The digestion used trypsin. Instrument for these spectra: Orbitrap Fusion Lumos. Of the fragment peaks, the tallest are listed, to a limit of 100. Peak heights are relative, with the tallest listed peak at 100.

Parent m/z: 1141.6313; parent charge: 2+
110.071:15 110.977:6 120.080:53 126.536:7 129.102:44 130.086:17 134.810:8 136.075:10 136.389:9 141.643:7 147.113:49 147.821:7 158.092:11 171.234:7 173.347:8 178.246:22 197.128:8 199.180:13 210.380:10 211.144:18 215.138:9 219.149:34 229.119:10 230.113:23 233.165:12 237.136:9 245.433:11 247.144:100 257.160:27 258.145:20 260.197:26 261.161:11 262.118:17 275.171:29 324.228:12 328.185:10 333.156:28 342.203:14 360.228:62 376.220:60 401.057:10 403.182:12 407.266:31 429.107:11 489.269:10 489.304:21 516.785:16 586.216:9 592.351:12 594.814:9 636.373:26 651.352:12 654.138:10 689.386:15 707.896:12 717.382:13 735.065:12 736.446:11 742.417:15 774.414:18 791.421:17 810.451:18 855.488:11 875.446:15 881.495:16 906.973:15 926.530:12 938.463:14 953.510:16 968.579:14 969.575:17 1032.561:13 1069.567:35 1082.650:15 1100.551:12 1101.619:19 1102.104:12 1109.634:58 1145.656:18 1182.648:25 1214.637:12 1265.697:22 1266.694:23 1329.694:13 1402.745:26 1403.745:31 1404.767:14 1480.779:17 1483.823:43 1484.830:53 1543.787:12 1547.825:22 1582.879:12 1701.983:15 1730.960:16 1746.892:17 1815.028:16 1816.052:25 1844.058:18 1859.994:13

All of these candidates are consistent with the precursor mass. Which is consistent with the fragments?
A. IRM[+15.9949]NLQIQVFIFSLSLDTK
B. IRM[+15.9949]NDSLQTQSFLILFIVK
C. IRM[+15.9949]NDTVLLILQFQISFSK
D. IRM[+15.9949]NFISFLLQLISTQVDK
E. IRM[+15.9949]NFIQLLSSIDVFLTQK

Answer: E (IRM[+15.9949]NFIQLLSSIDVFLTQK).

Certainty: very strong, 99%
Fragment matches:
| m/z | ion |
|---|---|
| 120.080 | Imm-F |
| 129.102 | y(1)-H2O |
| 130.086 | y(1)-NH3 |
| 147.113 | y(1) |
| 257.160 | y(2)-H2O |
| 258.145 | y(2)-NH3 |
| 275.171 | y(2) |
| 328.185 | IDV internal |
| 376.220 | y(3) |
| 403.182 | SSID internal |
| 489.304 | y(4) |
| 516.785 | y(9)-H2O²⁺ |
| 636.373 | y(5) |
| 651.352 | b(11)-H2O²⁺ |
| 707.896 | b(12)-H2O²⁺ |
| 774.414 | b(13)²⁺ |
| 791.421 | b(6) |
| 855.488 | b(7)-CH4SO |
| 1032.561 | b(8) |
| 1109.634 | p-CH4SO²⁺ |
| 1145.656 | b(9) |
| 1483.823 | b(13)-CH4SO |
| 1484.830 | b(13)-CH4SO 13C |
| 1547.825 | b(13) |
Apparently also in the isolation window: VFIIDEVHM[+15.9949]LSTAAFNAFLK/2 at m/z 1141.59, with b(2) 247.144, y(2) 260.197, b(3) 360.228, y(3) 407.266, b(6) 717.382, y(7) 810.451, b(8) 953.510, y(10) 1069.567, b(9) 1100.551, y(11) 1182.648, y(12) 1329.694, b(14) 1543.787